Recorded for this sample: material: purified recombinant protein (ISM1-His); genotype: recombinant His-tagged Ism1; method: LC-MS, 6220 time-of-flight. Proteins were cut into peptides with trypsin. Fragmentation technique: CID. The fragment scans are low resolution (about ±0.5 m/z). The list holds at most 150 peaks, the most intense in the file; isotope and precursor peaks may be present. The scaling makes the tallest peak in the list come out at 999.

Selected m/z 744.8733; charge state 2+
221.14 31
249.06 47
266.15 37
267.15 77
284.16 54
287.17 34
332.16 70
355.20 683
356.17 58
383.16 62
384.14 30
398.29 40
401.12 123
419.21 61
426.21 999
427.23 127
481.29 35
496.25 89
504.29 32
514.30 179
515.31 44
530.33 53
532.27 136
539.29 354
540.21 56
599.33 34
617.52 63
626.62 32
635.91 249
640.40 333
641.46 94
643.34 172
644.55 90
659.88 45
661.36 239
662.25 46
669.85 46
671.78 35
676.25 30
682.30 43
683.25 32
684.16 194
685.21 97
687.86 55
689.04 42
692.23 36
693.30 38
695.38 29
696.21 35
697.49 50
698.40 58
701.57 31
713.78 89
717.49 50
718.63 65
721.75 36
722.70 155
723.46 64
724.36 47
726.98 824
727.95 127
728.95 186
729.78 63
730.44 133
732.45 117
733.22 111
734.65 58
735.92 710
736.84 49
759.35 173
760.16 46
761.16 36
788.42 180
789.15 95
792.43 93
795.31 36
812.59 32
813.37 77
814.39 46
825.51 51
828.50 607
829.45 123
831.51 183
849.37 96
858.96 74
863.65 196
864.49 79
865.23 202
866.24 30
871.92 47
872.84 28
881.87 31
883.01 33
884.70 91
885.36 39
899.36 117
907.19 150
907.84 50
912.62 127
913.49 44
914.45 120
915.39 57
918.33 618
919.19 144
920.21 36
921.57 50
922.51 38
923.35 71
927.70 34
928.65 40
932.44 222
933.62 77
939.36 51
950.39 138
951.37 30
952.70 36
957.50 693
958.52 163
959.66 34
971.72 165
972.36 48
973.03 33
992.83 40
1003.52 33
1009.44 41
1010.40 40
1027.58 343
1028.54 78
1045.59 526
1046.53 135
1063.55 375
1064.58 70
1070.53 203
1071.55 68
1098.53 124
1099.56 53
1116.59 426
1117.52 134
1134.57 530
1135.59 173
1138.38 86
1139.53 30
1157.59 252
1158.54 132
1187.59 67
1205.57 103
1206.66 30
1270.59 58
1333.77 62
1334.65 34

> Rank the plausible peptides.
SMLSLESTTLAAQH
Confidence: 0.99
Other possibilities: none

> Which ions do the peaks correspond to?
284.16 is y2, 355.20 is y3, 426.21 is y4, 539.29 is y5, 640.40 is y6, 828.50 is y8, 957.50 is y9, 1070.53 is y10, 1157.59 is y11, 1270.59 is y12, 635.91 is y12 2+, 332.16 is b3, 419.21 is b4, 532.27 is b5, 661.36 is b6, 849.37 is b8, 950.39 is b9, 1063.55 is b10, 1134.57 is b11, 1205.57 is b12, 1333.77 is b13, 266.15 is y2-H2O, 267.15 is y2-NH3, 401.12 is b4-H2O, 514.30 is b5-H2O, 643.34 is b6-H2O, 730.44 is b7-H2O, 932.44 is b9-H2O, 1045.59 is b10-H2O, 1116.59 is b11-H2O, 1187.59 is b12-H2O, 504.29 is a5, 735.92 is p-H2O 2+, 356.17 is y3 isotope, 427.23 is y4 isotope, 540.21 is y5 isotope, 641.46 is y6 isotope, 662.25 is b6 isotope, 829.45 is y8 isotope, 933.62 is b9-H2O isotope, 951.37 is b9 isotope, 958.52 is y9 isotope, 1046.53 is b10-H2O isotope, 1064.58 is b10 isotope, 1071.55 is y10 isotope, 1117.52 is b11-H2O isotope, 1135.59 is b11 isotope, 1158.54 is y11 isotope, 1206.66 is b12 isotope, 1334.65 is b13 isotope

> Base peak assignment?
That peak, m/z 426.21, is y4: the last 4 residues (AAQH), charge 1+.

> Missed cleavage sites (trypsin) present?
None were missed.

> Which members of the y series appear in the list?
y2, y3, y4, y5, y6, y8, y9, y10, y11 and y12.

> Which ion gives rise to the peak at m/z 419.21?
At m/z 419.21: b4, corresponding to the first 4 residues (SMLS), charge 1+.